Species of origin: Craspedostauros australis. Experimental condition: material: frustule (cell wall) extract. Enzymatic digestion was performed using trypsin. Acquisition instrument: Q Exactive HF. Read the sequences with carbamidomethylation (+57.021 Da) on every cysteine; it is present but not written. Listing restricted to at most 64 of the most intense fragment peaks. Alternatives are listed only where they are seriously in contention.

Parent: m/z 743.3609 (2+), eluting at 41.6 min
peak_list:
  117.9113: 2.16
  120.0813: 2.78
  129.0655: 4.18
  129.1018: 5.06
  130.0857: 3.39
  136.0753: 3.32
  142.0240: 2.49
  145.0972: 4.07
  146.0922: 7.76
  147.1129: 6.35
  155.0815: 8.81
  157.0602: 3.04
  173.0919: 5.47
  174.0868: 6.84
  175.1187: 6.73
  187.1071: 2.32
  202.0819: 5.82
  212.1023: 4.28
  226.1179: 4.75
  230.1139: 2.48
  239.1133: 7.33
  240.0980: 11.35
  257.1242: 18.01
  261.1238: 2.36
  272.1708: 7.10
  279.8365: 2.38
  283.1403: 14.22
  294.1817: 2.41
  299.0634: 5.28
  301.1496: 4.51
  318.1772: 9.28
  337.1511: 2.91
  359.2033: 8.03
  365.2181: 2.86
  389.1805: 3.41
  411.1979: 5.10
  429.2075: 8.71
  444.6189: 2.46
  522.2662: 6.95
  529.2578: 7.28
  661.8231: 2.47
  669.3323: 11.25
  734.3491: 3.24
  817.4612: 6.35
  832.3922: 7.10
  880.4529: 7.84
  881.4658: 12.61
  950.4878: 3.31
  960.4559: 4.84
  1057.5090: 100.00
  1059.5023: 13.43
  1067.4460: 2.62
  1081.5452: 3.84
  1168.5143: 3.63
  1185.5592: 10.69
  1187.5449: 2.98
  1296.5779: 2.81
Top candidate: ATQQPQYFYSPR, 0.99
Chemical formula: C68H96N18O20
Precursor mass error: +1.6 ppm
Bond coverage: 10 of 11
Protein's organism: Craspedostauros australis
Precursor neutral mass: 1484.707 Da
Fragment annotation:
- imm. F, 120.0813
- imm. Y, 136.0753
- a2, 145.0972
- b2-H2O, 155.0815
- b2, 173.0919
- y1, 175.1187
- TQ-H2O internal, 212.1023
- QP internal, 226.1179
- TQ internal, 230.1139
- QQ internal, 257.1242
- y2, 272.1708
- b3-H2O, 283.1403
- b3, 301.1496
- y3, 359.2033
- PQY internal, 389.1805
- b4-H2O, 411.1979
- b4, 429.2075
- y4, 522.2662
- y8^2, 529.2578
- y5, 669.3323
- precursor-H2O^2, 734.3491
- y6, 832.3922
- y7, 960.4559
- y8, 1057.5090
- y9, 1185.5592